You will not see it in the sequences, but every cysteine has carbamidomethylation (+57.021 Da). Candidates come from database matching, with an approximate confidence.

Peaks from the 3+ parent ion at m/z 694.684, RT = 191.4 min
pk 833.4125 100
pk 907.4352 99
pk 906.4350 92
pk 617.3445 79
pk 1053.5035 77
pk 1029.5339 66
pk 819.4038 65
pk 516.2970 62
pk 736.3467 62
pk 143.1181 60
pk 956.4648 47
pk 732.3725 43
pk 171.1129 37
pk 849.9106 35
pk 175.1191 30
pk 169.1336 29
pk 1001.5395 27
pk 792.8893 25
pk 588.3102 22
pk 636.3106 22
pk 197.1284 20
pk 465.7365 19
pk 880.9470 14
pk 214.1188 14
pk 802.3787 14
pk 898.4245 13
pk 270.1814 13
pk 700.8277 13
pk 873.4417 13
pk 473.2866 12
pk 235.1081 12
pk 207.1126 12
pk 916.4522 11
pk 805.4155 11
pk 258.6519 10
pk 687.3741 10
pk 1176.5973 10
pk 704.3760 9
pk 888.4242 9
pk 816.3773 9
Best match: GIVNNLAEPVFSSDTPMIR plus a sodium ion in place of a proton (+21.982 Da), site not determined [0.90]
Neutral mass: 2081.030 Da
Peaks accounted for:
833.4125: b8
907.4352: y8 M+1
906.4350: y8
617.3445: y5
1053.5035: y9
1029.5339: b10
819.4038: y7
516.2970: y4
736.3467: y13++
143.1181: a2
956.4648: y17++
732.3725: y6
171.1129: b2
849.9106: y15++
175.1191: y1
169.1336: internal PV-CO
1001.5395: a10
792.8893: y14++
197.1284: internal PV
214.1188: internal VN
802.3787: y7-NH3
898.4245: y16-NH3++
270.1814: b3
700.8277: y12++
235.1081: internal FS
207.1126: internal FS-CO
805.4155: a8
258.6519: y4++
1176.5973: b11
888.4242: y8-H2O

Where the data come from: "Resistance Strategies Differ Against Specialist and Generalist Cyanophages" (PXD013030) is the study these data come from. Sample conditions: organism: Synechococcus; treatment: cyanophage infection. Proteins were digested with trypsin. The spectra come from Q Exactive, and fragmentation was by HCD.